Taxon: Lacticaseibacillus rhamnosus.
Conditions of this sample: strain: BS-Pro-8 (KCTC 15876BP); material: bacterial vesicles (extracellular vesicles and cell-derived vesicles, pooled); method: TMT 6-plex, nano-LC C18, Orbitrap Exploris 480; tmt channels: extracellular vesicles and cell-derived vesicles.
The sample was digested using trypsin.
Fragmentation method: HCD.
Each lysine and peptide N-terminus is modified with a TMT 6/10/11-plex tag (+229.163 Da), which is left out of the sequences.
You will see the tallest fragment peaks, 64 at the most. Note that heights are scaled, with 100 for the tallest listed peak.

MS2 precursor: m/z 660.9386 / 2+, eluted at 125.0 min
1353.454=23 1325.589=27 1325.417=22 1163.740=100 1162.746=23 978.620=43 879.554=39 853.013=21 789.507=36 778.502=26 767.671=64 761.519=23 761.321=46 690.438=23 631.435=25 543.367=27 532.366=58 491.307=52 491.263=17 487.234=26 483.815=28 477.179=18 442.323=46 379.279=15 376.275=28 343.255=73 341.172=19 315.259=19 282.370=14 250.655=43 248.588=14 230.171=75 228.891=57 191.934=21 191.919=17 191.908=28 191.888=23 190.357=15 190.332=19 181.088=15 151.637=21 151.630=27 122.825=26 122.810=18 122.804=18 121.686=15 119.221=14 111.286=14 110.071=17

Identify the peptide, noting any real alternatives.
LVTFVGVK
Probability: 0.99

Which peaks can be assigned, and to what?
376.275 is y1+, 532.366 is y3+, 631.435 is y4+, 778.502 is y5+, 879.554 is y6+, 978.620 is y7+, 343.255 is b1+, 442.323 is b2+, 543.367 is b3+, 690.438 is b4+, 789.507 is b5+, 315.259 is a1+, 230.171 is cleaved tag